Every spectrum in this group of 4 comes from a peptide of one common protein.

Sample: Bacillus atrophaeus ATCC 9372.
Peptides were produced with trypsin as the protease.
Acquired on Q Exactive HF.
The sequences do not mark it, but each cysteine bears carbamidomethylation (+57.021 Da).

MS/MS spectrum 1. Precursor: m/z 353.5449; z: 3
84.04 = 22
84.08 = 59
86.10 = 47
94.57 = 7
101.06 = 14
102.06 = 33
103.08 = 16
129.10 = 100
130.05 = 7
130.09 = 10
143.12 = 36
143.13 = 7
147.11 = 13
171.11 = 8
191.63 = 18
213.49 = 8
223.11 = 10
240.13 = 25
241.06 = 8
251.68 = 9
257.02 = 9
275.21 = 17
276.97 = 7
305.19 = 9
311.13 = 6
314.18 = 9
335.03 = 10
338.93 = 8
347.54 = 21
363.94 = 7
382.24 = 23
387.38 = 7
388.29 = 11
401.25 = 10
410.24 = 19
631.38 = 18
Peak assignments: 84.04 [E-H2O immonium]; 84.08 [K-NH3 immonium]; 86.10 [L/I immonium]; 102.06 [a1]; 129.10 [y1-H2O]; 130.09 [y1-NH3]; 147.11 [y1]; 240.13 [b2-H2O]; 251.68 [y4(2+)]; 275.21 [y2]; 347.54 [parent-H2O(3+)]; 388.29 [y3]; 401.25 [y7(2+)]; 410.24 [b4-H2O]; 631.38 [y5]
Potential peptides:
1. EKGIENLKK (99%)

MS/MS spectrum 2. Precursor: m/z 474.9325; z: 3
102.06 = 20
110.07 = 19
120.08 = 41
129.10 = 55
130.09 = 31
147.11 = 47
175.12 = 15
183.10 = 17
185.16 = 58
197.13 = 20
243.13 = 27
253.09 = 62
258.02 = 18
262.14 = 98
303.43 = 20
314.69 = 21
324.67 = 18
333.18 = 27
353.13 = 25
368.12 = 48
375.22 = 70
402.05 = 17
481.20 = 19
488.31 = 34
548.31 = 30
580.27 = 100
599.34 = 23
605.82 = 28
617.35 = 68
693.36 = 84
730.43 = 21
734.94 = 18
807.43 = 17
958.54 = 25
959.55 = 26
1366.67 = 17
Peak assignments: 102.06 [E immonium]; 110.07 [H immonium]; 129.10 [y1-H2O]; 130.09 [y1-NH3]; 147.11 [y1]; 185.16 [a2]; 243.13 [int. IE]; 253.09 [int. DH]; 262.14 [y2]; 368.12 [int. DHD]; 375.22 [y3]; 481.20 [int. DHDI]; 488.31 [y4]; 548.31 [y9(2+)]; 580.27 [b5]; 599.34 [y5-H2O]; 605.82 [y10(2+)]; 617.35 [y5]; 693.36 [b6]; 730.43 [y6]; 958.54 [y8]; 959.55 [y8 isotope]
Potential peptides:
1. LVDHDIIEILDK (99%)

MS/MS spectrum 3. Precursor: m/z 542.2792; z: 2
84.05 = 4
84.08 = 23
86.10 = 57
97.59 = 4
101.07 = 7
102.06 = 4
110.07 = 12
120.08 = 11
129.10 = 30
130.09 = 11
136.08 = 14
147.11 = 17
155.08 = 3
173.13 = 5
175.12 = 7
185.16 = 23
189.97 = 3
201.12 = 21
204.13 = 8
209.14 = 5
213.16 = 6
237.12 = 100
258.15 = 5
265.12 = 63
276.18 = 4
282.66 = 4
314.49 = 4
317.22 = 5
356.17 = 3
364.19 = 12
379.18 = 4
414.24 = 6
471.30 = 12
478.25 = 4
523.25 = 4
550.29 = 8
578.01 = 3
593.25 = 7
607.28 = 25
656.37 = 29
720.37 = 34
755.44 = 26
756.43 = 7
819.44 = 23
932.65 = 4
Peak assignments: 84.05 [E-H2O immonium]; 86.10 [L/I immonium]; 102.06 [E immonium]; 136.08 [Y immonium]; 175.12 [y1]; 185.16 [int. VI-CO]; 213.16 [int. VI]; 237.12 [a2]; 265.12 [b2]; 364.19 [b3]; 379.18 [y3]; 414.24 [y4-CH4SO]; 478.25 [y4]; 607.28 [y5]; 656.37 [y6-CH4SO]; 720.37 [y6]; 755.44 [y7-CH4SO]; 819.44 [y7]
Potential peptides:
1. TYVIEVM(+15.99)GR (99%)

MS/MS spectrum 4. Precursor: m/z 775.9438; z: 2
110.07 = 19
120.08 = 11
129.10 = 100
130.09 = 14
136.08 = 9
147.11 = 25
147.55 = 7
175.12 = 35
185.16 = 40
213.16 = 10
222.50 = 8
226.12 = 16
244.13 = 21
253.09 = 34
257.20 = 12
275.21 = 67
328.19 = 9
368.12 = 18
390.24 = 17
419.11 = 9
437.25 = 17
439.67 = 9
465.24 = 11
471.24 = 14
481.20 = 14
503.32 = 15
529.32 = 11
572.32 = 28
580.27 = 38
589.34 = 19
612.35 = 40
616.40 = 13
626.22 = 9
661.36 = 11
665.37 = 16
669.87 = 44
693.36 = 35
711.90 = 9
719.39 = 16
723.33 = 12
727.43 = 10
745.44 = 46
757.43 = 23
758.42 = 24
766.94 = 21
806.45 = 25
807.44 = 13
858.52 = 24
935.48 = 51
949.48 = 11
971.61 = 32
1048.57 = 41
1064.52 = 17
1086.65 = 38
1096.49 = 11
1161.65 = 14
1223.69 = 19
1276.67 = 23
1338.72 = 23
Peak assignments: 110.07 [H immonium]; 129.10 [y1-H2O]; 130.09 [y1-NH3]; 147.11 [y1]; 185.16 [a2]; 213.16 [b2]; 244.13 [int. DK]; 253.09 [int. DH]; 257.20 [y2-H2O]; 275.21 [y2]; 328.19 [b3]; 368.12 [int. DHD]; 390.24 [y3]; 437.25 [a4]; 465.24 [b4]; 471.24 [int. DIIE]; 481.20 [int. DHDI]; 503.32 [y4]; 572.32 [b10-H2O(2+)]; 580.27 [b5]; 612.35 [y10(2+)]; 616.40 [y5]; 661.36 [y11-NH3(2+)]; 665.37 [a6]; 669.87 [y11(2+)]; 693.36 [b6]; 719.39 [y12(2+)]; 727.43 [y6-H2O]; 745.44 [y6]; 766.94 [parent-H2O(2+)]; 806.45 [b7]; 858.52 [y7]; 935.48 [b8]; 971.61 [y8]; 1048.57 [b9]; 1086.65 [y9]; 1161.65 [b10]; 1223.69 [y10]; 1276.67 [b11]; 1338.72 [y11]
Potential peptides:
1. LVDHDIIEILDKK (99%)

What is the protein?
ATP-dependent 6-phosphofructokinase (pfkA, A0ABM5LZW5).

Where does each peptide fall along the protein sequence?
EKGIENLKK (83-91), TYVIEVMGR (163-171), LVDHDIIEILDK (291-302), LVDHDIIEILDKK (291-303).

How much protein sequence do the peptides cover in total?
The sequence coverage is 31 of 319 residues, equal to 10%.